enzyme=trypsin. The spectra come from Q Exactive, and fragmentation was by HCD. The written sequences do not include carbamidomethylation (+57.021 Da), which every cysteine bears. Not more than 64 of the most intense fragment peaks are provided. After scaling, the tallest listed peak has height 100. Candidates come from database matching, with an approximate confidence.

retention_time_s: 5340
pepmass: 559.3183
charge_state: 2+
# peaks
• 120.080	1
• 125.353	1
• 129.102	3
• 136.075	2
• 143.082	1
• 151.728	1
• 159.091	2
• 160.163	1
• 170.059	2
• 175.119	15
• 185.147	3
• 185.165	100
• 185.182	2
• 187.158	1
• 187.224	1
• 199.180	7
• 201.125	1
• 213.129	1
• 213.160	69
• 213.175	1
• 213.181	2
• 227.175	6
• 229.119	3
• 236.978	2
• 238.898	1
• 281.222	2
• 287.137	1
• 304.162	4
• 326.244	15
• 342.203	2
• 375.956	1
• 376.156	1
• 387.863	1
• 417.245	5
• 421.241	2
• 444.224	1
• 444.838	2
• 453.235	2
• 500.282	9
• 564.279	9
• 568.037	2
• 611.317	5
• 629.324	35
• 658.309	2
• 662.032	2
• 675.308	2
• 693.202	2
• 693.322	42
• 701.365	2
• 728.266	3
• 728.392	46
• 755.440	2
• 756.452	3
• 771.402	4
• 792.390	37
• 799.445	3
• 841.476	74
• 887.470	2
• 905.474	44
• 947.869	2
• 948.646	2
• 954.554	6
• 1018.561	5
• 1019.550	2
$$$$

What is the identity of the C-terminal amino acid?
R (arginine).

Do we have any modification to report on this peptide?
Yes, oxidation on M6.

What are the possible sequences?
VLLVEM(+15.99)LER
Est. probability: 0.99

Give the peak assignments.
  175.119 y1
  185.165 a2
  199.180 internal-LL-CO
  201.125 internal-VE-CO
  213.160 b2
  227.175 internal-LL
  229.119 internal-VE
  287.137 y2-NH3
  304.162 y2
  326.244 b3
  342.203 internal-LVE
  376.156 internal-VEM(+15.99)
  417.245 y3
  500.282 y4-CH4SO
  564.279 y4
  629.324 y5-CH4SO
  675.308 y5-H2O
  693.322 y5
  728.392 y6-CH4SO
  792.390 y6
  841.476 y7-CH4SO
  887.470 y7-H2O
  905.474 y7
  954.554 y8-CH4SO
  1018.561 y8

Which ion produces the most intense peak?
The ion a2 gives the peak at m/z 185.165; it corresponds to the first 2 residues (VL), charge 1+, minus CO.

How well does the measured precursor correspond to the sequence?
The calculated m/z equals 559.3179; accordingly, the error equals +0.7 ppm.

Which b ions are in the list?
b2 and b3.